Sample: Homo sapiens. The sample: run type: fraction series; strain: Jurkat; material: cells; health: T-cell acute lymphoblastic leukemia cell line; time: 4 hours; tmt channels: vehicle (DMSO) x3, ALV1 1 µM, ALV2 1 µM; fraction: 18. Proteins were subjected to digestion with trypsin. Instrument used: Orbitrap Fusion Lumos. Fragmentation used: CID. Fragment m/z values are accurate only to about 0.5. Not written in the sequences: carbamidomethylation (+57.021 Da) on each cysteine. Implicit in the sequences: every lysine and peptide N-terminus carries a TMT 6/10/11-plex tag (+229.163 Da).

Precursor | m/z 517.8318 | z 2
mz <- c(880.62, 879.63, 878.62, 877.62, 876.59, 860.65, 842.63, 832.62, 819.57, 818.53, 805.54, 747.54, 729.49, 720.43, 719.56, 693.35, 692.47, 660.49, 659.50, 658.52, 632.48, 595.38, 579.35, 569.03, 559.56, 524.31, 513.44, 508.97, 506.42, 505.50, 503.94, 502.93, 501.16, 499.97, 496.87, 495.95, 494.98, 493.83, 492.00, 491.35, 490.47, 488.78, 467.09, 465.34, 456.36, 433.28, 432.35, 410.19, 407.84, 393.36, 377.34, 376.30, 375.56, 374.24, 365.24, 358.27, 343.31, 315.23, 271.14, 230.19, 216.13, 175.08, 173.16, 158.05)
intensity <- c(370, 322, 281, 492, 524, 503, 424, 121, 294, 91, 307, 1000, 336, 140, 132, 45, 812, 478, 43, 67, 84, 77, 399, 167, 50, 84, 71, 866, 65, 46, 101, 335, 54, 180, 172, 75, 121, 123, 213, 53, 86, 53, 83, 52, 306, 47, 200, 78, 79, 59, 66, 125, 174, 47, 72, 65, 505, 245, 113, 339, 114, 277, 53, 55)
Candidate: LIGFSIR
Estimated confidence: confident, 99%
Modified residues: only the fixed ones | Molecular formula: C46[13C]4H84N11[15N]O11 | Precursor error: +0.3 ppm | Backbone bonds with an ion: 6 of 6 | Source protein: Dedicator of cytokinesis protein 2 (DOCK2, Q92608) | Order not fixed by the main ion series: none
Assignments: y1-NH3 at 158.05 | y1 at 175.08 | y2-NH3 at 271.14 | a1 at 315.23 | b1 at 343.31 | y3-NH3 at 358.27 | b2 at 456.36 | precursor-H2O 2+ at 508.97 | b3 at 513.44 | y5 at 579.35 | a4 at 632.48 | b4 at 660.49 | y6 at 692.47 | y6 iso1 at 693.35 | a5 at 719.56 | b5-H2O at 729.49 | b5 at 747.54 | a6 at 832.62 | b6-H2O at 842.63 | b6 at 860.65